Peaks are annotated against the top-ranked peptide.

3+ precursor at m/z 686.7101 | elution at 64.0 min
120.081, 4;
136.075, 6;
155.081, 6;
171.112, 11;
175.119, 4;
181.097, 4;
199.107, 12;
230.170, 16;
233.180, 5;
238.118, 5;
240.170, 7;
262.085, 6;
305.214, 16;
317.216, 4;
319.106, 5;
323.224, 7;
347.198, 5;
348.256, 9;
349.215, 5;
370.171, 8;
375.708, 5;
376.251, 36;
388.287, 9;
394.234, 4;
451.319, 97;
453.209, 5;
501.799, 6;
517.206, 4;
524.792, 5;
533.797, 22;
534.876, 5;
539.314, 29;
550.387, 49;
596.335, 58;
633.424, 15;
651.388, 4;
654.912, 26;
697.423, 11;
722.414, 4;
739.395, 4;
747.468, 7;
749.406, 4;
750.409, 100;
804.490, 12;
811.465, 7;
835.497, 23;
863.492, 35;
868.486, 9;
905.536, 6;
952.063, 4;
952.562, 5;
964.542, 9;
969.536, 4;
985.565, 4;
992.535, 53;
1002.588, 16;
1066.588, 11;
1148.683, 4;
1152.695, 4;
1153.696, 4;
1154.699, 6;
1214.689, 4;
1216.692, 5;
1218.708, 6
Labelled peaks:
| m/z | ion |
|---|---|
| 750.41 | b5 |
| 451.32 | y1 |
| 596.34 | b3 |
| 992.54 | b7 |
| 550.39 | y2 |
| 376.25 | b1 |
| 863.49 | b6 |
| 539.31 | b2 |
| 835.50 | a6 |
| 533.80 | y7(2+) |
| 305.21 | cleaved tag |
| 1002.59 | y7-CH4SO |
| 633.42 | y3-CH4SO |
| 199.11 | internal PT |
| 804.49 | y5-CH4SO |
| 697.42 | y3 |
| 171.11 | internal GI |
| 1066.59 | y7 |
| 348.26 | a1 |
| 868.49 | y5 |
| 964.54 | a7 |
| 370.17 | internal PTGN |
| 747.47 | y4-CH4SO |
| 811.47 | y4 |
| 262.09 | internal NM[Oxidation] |
| 501.80 | y7-CH4SO(2+) |
| 136.08 | imm(Y) |
| 905.54 | y6-CH4SO |
| 155.08 | internal GP |
| 319.11 | internal GNM[Oxidation] |
| 524.79 | y7-H2O(2+) |
| 349.22 | y3(2+) |
| 969.54 | y6 |
| 317.22 | y3-CH4SO(2+) |
| 722.41 | a5 |
| 181.10 | internal PT-H2O |
| 517.21 | internal PTGNM[Oxidation] |
Top hit: [TMTpro]-AYGPGIEPTGNM[Oxidation]VK[TMTpro] - 99%
Modified residues: a TMTpro tag on the N-terminus, oxidation on M12 and a TMTpro tag on K14
Theoretical neutral mass: 2057.1113 Da
Error: -1.4 ppm
Explained intensity: 81%
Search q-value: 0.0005
Precursor neutral mass: 2057.108 Da

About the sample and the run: The material is from Homo sapiens. Proteins were proteolysed with trypsin. The instrument in this experiment was Orbitrap Exploris 480; ions were fragmented by HCD.